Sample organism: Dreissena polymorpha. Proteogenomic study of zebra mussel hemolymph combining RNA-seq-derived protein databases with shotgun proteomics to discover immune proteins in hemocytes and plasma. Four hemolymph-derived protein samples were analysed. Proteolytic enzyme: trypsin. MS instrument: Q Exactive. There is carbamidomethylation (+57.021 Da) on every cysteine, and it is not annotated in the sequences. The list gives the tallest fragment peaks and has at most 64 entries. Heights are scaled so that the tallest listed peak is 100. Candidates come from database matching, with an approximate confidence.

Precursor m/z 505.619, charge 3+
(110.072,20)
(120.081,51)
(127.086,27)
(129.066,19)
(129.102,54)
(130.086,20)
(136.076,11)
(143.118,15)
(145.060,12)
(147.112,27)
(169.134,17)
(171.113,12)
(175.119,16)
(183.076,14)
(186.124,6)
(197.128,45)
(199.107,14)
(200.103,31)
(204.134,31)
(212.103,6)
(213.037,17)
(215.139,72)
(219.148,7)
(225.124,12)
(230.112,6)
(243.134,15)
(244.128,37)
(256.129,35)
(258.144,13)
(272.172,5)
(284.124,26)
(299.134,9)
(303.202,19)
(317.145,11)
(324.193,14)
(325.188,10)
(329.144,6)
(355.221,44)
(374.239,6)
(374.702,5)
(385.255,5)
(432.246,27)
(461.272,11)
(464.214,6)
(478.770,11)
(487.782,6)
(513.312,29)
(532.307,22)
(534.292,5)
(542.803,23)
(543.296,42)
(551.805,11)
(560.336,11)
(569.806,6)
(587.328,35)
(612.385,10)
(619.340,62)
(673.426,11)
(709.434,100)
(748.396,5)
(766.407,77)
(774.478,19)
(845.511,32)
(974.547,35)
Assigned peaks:
129.102: y1-H2O
130.086: y1-NH3
147.112: y1
215.139: a2
225.124: b2-H2O
243.134: b2
258.144: y2-H2O
324.193: b3-H2O
329.144: internal AQE
432.246: y4
478.770: y9-H2O(2+)
487.782: y9(2+)
542.803: y10-H2O(2+)
543.296: y10-NH3(2+)
551.805: y10(2+)
560.336: y5
587.328: y11(2+)
673.426: y6
774.478: y7
845.511: y8
974.547: y9
Candidate sequences:
  EIVAQEATLKGVEK | 99%
PTMs: none | Theoretical neutral mass: 1513.8352 Da | Backbone bonds with an ion: 10 of 13 | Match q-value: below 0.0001 | Species: Dreissena polymorpha